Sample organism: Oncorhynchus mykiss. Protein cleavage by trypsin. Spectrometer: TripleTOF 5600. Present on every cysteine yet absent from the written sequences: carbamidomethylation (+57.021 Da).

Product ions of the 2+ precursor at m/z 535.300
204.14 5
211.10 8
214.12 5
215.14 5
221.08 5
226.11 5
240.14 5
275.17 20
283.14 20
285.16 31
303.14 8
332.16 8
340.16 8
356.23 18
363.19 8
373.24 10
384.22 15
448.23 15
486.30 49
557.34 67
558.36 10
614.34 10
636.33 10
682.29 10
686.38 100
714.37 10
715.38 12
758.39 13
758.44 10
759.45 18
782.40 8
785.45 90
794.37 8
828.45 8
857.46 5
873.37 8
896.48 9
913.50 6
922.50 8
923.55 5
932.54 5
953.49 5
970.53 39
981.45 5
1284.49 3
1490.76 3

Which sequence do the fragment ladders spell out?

The precursor ion (m/z 535.300, charge 2+) has a neutral mass of 1068.585 Da.

Stepping through the y ions from the C-terminus, beginning from water plus a proton (19.018):
y 486.30: +467.28 = an open gap
y 557.34: +71.04 = A
y 686.38: +129.04 = E
y 785.45: +99.07 = V
y 913.50: +128.05 = Q
y 970.53: +57.03 = G
From: last y ion; to: whole peptide (MH+); difference: 99.06 = V

b ladder, read from the N-terminal end, beginning with a proton (1.007):
b 285.16: +284.15 = a gap that fits Q + R (order open)
b 782.40: +497.24 = an open gap
Mass difference, last b ion to MH+ minus H2O: 269.18 = a gap that fits L/I + R (order open)

From b 782.40, y 486.30 and the neutral mass: 198.10 = a gap that fits P + T (order open)

These singly charged ions give only part of the sequence: VGQVEA{198.10}{269.18}.

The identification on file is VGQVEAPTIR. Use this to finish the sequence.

The gap of 198.10 is PT, calculated 198.100.
The gap of 269.18 is IR, calculated 269.185.
The peptide's calculated mass is 1068.593 Da.

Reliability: fairly confident
Peak labels:
y4	486.30
y5	557.34
y6	686.38
y7	785.45
y8	913.50
y9	970.53
b3	285.16
b8	782.40
y8-NH3	896.48
y9-NH3	953.49